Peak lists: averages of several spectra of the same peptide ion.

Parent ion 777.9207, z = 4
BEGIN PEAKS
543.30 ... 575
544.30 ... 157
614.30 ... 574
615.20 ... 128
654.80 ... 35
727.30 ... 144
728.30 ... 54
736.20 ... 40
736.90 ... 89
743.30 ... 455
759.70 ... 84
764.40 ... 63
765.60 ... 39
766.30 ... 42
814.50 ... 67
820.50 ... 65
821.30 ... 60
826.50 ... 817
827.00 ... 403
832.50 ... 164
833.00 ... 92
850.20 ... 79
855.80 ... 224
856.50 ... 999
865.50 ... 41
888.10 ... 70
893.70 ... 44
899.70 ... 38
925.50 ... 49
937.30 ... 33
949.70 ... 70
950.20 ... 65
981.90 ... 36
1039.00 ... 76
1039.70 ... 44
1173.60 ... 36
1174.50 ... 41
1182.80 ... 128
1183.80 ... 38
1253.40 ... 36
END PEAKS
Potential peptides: {"EVALGENGIIEGAKPGTVLIDMSSIAPLASR": "90%"}
Calculated monoisotopic mass: 3107.6537 Da | Matched intensity: 34% | From protein: 2-hydroxy-3-oxopropionate reductase (garR, P0ABQ2) | Species: Escherichia coli
Fragment annotation:
| m/z | ion |
|---|---|
| 543.30 | y5 |
| 614.30 | y6 |
| 544.30 | y5 M+1 |
| 727.30 | y7 |
| 1182.80 | b24-H2O++ |
| 615.20 | y6 M+1 |
| 736.90 | y14++ or y22-H2O+++ |
| 759.70 | b16-H2O++ or b16-NH3++ |
| 1039.00 | b21++ |
| 814.50 | y8 |
| 728.30 | y7 M+1 |
| 865.50 | b9-H2O |

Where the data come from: The sample was sourced from Escherichia coli. Fragmentation type: CID. MS2 resolution: low (0.5 m/z tolerance).